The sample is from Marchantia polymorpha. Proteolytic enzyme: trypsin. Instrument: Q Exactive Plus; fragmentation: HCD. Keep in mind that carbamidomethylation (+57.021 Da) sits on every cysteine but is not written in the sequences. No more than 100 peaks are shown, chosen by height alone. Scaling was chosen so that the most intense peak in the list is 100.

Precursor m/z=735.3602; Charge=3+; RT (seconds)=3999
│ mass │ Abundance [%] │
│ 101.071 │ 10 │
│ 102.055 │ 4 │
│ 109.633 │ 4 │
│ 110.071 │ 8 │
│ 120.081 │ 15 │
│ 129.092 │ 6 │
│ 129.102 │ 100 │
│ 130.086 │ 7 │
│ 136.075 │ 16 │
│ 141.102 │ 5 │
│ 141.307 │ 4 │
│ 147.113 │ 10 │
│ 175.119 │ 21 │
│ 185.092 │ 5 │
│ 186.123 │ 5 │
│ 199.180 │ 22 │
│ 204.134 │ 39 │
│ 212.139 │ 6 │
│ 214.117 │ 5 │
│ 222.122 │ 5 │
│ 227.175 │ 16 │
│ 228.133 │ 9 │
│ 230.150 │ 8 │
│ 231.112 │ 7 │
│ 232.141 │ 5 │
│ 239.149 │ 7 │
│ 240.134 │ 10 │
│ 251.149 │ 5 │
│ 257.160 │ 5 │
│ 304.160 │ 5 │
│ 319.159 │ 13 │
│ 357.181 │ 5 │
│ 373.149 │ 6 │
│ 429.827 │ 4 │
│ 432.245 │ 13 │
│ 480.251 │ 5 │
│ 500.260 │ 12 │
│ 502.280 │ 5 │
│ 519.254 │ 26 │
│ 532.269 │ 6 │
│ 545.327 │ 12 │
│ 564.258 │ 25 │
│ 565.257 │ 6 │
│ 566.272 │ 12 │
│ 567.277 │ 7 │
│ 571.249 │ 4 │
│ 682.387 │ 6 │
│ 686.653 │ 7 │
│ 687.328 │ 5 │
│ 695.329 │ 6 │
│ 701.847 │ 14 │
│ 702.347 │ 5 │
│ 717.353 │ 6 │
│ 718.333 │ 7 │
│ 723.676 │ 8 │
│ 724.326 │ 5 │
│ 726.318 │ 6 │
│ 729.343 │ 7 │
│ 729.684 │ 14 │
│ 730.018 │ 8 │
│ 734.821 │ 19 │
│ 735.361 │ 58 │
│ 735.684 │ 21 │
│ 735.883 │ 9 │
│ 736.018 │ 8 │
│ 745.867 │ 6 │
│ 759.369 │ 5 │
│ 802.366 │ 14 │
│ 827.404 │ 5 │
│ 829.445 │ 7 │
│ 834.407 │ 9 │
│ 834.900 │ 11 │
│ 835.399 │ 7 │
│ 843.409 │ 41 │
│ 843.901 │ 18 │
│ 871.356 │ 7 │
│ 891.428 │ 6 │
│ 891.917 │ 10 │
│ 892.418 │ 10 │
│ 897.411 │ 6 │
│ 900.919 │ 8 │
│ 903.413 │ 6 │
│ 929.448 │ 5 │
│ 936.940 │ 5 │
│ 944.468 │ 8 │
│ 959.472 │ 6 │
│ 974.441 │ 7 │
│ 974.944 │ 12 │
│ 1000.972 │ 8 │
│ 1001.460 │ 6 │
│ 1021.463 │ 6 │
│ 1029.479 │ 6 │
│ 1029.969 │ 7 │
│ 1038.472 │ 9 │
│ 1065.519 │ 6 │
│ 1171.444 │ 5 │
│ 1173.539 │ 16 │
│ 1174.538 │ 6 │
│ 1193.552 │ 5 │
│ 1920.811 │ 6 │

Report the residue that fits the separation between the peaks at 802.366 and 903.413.
Subtraction gives 101.047, which matches the residue mass of threonine (T) (101.048).

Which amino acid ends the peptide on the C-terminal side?
K (lysine).

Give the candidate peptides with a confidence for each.
KQFDPADTKNDDFHLLDGK (confidence 99%)

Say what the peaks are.
y_1 at 147.113 | y_2 at 204.134 | y_3 at 319.159 | y_4 at 432.245 | y_5 at 545.327 | y_6 at 682.387 | y_7 at 829.445 | y_8 at 944.468 | y_10 at 1173.539 | y_12++ at 701.847 | y_13++ at 759.369 | y_15++ at 843.409 | y_16++ at 900.919 | y_17++ at 974.441 | y_18++ at 1038.472 | b_2 at 257.160 | b_4 at 519.254 | b_7 at 802.366 | b_8 at 903.413 | b_17++ at 1000.972 | b_18++ at 1029.479 | y_1-H2O at 129.102 | y_1-NH3 at 130.086 | y_2-H2O at 186.123 | y_15-H2O++ at 834.407 | y_15-NH3++ at 834.900 | y_16-H2O++ at 891.917 | b_2-H2O at 239.149 | b_2-NH3 at 240.134 | b_2-H2O++ at 120.081 | parent-H2O+++ at 729.343 | parent-NH3+++ at 729.684 | internal LL-CO at 199.180 | internal TK-H2O at 212.139 | internal LL at 227.175 | internal TK at 230.150 | internal HL at 251.149 | immonium Q at 101.071 | immonium H at 110.071 | y_12++ isotope at 702.347 | parent-NH3+++ isotope at 730.018 | y_15-NH3++ isotope at 835.399 | y_16-H2O++ isotope at 892.418 | y_17++ isotope at 974.944 | y_10 isotope at 1174.538

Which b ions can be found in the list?
b2, b4, b7, b8, b17 and b18.

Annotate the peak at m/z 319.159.
The ion observed at m/z 319.159 is y_3. It represents the last 3 residues (DGK), charge 1+.

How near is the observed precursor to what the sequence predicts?
A theoretical m/z of 735.3588 puts the error at +1.9 ppm.